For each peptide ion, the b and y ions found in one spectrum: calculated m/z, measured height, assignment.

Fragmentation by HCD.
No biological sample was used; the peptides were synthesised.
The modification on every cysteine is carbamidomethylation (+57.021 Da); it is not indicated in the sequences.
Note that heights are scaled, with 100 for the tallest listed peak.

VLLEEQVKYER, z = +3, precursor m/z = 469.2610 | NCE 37
(175.12,72%) <y1>
(213.16,30%) <b2>
(298.16,5%) <y4^2>
(304.16,17%) <y2>
(347.70,3%) <y5^2>
(411.73,5%) <y6^2>
(467.22,80%) <y3>
(476.25,20%) <y7^2>
(540.77,26%) <y8^2>
(595.32,100%) <y4>
(597.31,28%) <y9^2>
(653.85,4%) <y10^2>
(694.39,72%) <y5>
(822.45,55%) <y6>
(951.49,68%) <y7>
(1080.53,47%) <y8>
(1193.62,3%) <y9>

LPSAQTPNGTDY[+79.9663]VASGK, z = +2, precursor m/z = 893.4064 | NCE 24
(204.13,10%) <y2>
(211.14,3%) <b2>
(291.17,14%) <y3>
(298.18,3%) <b3>
(362.20,14%) <y4>
(369.21,9%) <b4>
(461.27,3%) <y5>
(497.27,32%) <b5>
(598.32,46%) <b6>
(704.30,8%) <y6>
(744.82,3%) <y14^2>
(788.34,13%) <y15^2>
(809.42,4%) <b8>
(819.33,2%) <y7>
(836.86,49%) <y16^2>
(977.40,10%) <y9>
(1082.51,3%) <b11>
(1091.44,7%) <y10>
(1188.49,100%) <y11>
(1289.54,36%) <y12>
(1325.54,2%) <b12>
(1424.61,3%) <b13>
(1495.65,8%) <b14>
(1575.67,3%) <y15>

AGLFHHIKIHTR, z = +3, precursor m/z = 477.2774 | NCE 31
(129.07,15%) <b2>
(175.12,22%) <y1>
(207.12,14%) <y3^2>
(242.15,21%) <b3>
(263.66,9%) <y4^2>
(276.17,15%) <y2>
(327.71,17%) <y5^2>
(384.25,11%) <y6^2>
(389.22,3%) <b4>
(413.23,54%) <y3>
(452.78,91%) <y7^2>
(509.30,6%) <b9^2>
(521.31,97%) <y8^2>
(526.31,62%) <y4>
(577.83,9%) <b10^2>
(594.84,100%) <y9^2>
(651.38,32%) <y10^2>
(654.40,54%) <y5>
(663.34,20%) <b6>
(679.89,79%) <y11^2>
(767.49,40%) <y6>
(776.42,10%) <b7>
(904.55,45%) <y7>
(1041.61,2%) <y8>

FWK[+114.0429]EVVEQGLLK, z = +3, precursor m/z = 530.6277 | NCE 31
(147.11,18%) <y1>
(260.20,19%) <y2>
(334.15,15%) <b2>
(393.74,10%) <y7^2>
(430.30,20%) <y4>
(558.36,24%) <y5>
(687.40,100%) <y6>
(705.34,24%) <b4>
(722.39,8%) <b11^2>
(786.47,42%) <y7>
(804.40,48%) <b5>

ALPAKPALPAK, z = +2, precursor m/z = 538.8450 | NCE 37
(147.11,21%) <y1>
(185.13,11%) <b2>
(218.15,11%) <y2>
(282.18,28%) <b3>
(289.69,1%) <b6^2>
(298.69,3%) <y6^2>
(315.20,89%) <y3>
(353.22,3%) <b4>
(362.74,10%) <y7^2>
(398.26,1%) <y8^2>
(428.29,13%) <y4>
(446.78,45%) <y9^2>
(481.31,6%) <b5>
(499.32,5%) <y5>
(503.33,1%) <y10^2>
(578.37,46%) <b6>
(596.38,100%) <y6>
(649.40,2%) <b7>
(724.47,20%) <y7>
(795.51,17%) <y8>
(892.56,25%) <y9>

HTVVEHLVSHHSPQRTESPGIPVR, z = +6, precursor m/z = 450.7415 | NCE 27
(175.12,15%) <y1>
(186.12,44%) <y3^2>
(239.11,7%) <b2>
(274.19,17%) <y2>
(338.18,3%) <b3>
(352.18,11%) <b6^2>
(371.24,100%) <y3>
(408.72,7%) <b7^2>
(426.22,5%) <b11^3>
(437.25,1%) <b4>
(455.23,17%) <b12^3>
(458.26,2%) <b8^2>
(556.31,4%) <y10^2>
(566.29,6%) <b5>
(570.30,5%) <b10^2>
(638.83,3%) <b11^2>
(659.00,3%) <b17^3>
(682.35,23%) <b12^2>
(688.01,18%) <b18^3>
(703.35,3%) <b6>
(739.37,18%) <b20^3>
(1002.54,1%) <b9>

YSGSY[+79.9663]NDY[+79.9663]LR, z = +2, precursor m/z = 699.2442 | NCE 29
(175.12,44%) <y1>
(251.10,39%) <b2>
(288.20,33%) <y2>
(395.16,10%) <b4>
(531.23,42%) <y3>
(545.69,45%) <y7^2>
(574.20,100%) <y8^2>
(617.71,80%) <y9^2>
(646.26,35%) <y4>
(760.30,69%) <y5>
(1003.33,46%) <y6>
(1090.36,37%) <y7>
(1147.39,100%) <y8>
(1234.42,38%) <y9>

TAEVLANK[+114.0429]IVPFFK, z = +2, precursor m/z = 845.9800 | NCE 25
(147.11,5%) <y1>
(173.09,7%) <b2>
(294.18,8%) <y2>
(302.13,20%) <b3>
(401.20,19%) <b4>
(441.25,3%) <y3>
(514.29,12%) <b5>
(538.30,100%) <y4>
(553.82,1%) <y8^2>
(585.32,7%) <b6>
(589.34,2%) <y9^2>
(637.37,18%) <y5>
(645.88,5%) <y10^2>
(695.42,7%) <y11^2>
(699.37,3%) <b7>
(750.45,9%) <y6>
(759.94,8%) <y12^2>
(795.46,1%) <y13^2>
(941.51,5%) <b8>
(992.59,6%) <y7>
(1054.59,8%) <b9>
(1106.64,18%) <y8>
(1153.66,36%) <b10>
(1177.67,29%) <y9>
(1290.76,18%) <y10>
(1389.83,4%) <y11>
(1397.78,2%) <b12>
(1518.87,1%) <y12>
(1544.85,2%) <b13>

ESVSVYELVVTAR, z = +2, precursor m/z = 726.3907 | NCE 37
(175.12,24%) <y1>
(217.08,13%) <b2>
(246.16,5%) <y2>
(316.15,6%) <b3>
(347.20,12%) <y3>
(403.18,2%) <b4>
(446.27,18%) <y4>
(545.34,20%) <y5>
(658.42,32%) <y6>
(787.47,33%) <y7>
(950.53,100%) <y8>
(1049.60,21%) <y9>
(1136.63,48%) <y10>
(1235.70,6%) <y11>

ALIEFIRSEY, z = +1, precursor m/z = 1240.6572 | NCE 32
(182.08,4%) <y1>
(185.13,25%) <b2>
(298.21,41%) <b3>
(427.26,85%) <b4>
(554.26,27%) <y4>
(574.32,87%) <b5>
(667.34,18%) <y5>
(687.41,17%) <b6>
(814.41,100%) <y6>
(843.51,82%) <b7>
(930.54,14%) <b8>
(943.45,13%) <y7>
(1056.54,7%) <y8>
(1059.58,78%) <b9>
(1169.62,5%) <y9>